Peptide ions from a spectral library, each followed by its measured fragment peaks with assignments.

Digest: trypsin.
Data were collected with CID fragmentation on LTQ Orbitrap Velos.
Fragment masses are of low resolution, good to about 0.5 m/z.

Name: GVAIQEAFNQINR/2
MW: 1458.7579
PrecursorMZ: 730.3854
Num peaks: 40
289.07 26 y2
389.24 23
513.35 21 y4-NH3
530.30 26 y4
551.60 20
594.43 35
616.64 20 y10++
644.27 80 y5
650.93 40
652.45 36 y11++
669.34 41 b7
707.65 36
711.69 27
712.55 76
713.45 44
716.43 33
717.51 46
721.08 79 precursor-H2O++
721.84 34
791.49 100 y6
816.32 36 b8
830.18 60
831.29 34
832.37 25
862.54 66 y7
863.65 24 y7 isotope
868.07 30
945.42 37
946.50 60
947.45 25
989.66 20
991.48 74 y8
992.58 27 y8 isotope
993.62 20
1058.62 41 b10
1059.65 41
1119.55 70 y9
1120.59 21 y9 isotope
1154.69 21 b11-NH3
1171.53 54 b11
Match confidence: 0.99

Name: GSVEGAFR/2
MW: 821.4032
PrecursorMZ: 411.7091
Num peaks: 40
175.14 4 y1
215.10 5
226.04 22 b3-H2O
229.07 4
233.11 15
243.06 10
244.17 7 b3
261.10 11
322.18 12 y2
339.66 52 y6++
345.11 6
350.15 4
352.01 5
354.33 9
355.18 7
369.13 4
373.15 37 b4
383.28 4 y7++
393.27 24 y3
394.32 22
399.14 5
402.53 100 precursor-H2O++
403.22 12
404.98 4
432.24 5 y4-H2O
450.24 71 y4
465.14 4
466.19 7
473.27 8 a6
483.18 4 b6-H2O
501.38 21 b6
510.03 6
510.99 5
561.29 39
562.28 10
579.30 88 y5
580.32 9 y5 isotope
648.32 4 b7
678.37 11 y6
692.41 5
Match confidence: 0.99

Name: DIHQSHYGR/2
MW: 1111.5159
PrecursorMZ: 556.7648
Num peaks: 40
251.14 4
266.13 6
348.12 8 b3-H2O
365.39 5
366.19 17 b3
383.31 7
395.23 10 y3
425.30 8
433.67 5
442.85 100 y7++
490.42 8
492.35 4
494.15 13 b4
495.24 5 b4 isotope
499.44 64 y8++
504.46 7
513.28 5
517.29 6
522.44 9
524.23 5
528.04 8
532.26 18 y4
533.32 8 y4 isotope
534.20 8
538.45 14
539.41 54
540.39 5
543.89 5
545.25 14
547.99 57 precursor-H2O++
548.87 14
581.45 4
619.35 38 y5
620.31 12 y5 isotope
718.50 5
730.34 6 y6-NH3
747.40 48 y6
748.40 15 y6 isotope
881.47 4 b7
884.47 5 y7
Match confidence: 0.99